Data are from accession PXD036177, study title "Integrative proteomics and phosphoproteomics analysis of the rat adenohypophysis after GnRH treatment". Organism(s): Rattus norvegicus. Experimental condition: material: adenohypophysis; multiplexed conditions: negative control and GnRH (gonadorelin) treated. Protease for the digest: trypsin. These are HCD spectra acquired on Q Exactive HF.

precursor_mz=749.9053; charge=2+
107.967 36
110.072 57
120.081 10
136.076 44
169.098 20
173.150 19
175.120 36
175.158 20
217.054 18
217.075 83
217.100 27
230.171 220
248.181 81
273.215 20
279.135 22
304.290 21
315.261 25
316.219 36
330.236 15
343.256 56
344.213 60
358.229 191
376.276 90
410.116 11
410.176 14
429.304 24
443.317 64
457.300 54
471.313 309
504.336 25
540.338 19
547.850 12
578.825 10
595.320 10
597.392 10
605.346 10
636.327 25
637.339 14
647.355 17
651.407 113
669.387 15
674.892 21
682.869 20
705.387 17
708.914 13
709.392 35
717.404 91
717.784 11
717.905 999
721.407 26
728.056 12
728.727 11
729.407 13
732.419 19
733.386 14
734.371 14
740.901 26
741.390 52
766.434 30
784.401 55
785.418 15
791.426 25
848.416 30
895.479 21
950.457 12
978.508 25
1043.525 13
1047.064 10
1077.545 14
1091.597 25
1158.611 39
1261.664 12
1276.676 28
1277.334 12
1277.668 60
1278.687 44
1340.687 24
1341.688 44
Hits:
  [TMT6plex]-NLM[Oxidation]EDFQK[TMT6plex]: strong
Formula: C60[13C]8H109N13[15N]2O20S
Monoisotopic mass: 1497.7903 Da
Error: +3.8 ppm
Explained intensity: 48%
Bonds covered: 7 of 7
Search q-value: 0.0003
From protein: Vacuolar protein sorting-associated protein 45 (Vps45, O08700)
Taxon: Rattus norvegicus
Observed mass: 1497.796 Da
Order taken from the database: none
Annotated peaks:
120.081  imm. F
230.171  whole tag
316.219  a1
344.213  b1
376.276  y1
429.304  a2
457.300  b2
504.336  y2
540.338  b3-64
651.407  y3
705.387  a4
717.905  precursor-64^2
733.386  b4
740.901  precursor-18^2
741.390  precursor-17^2
766.434  y4
848.416  b5
895.479  y5
1091.597  y7-64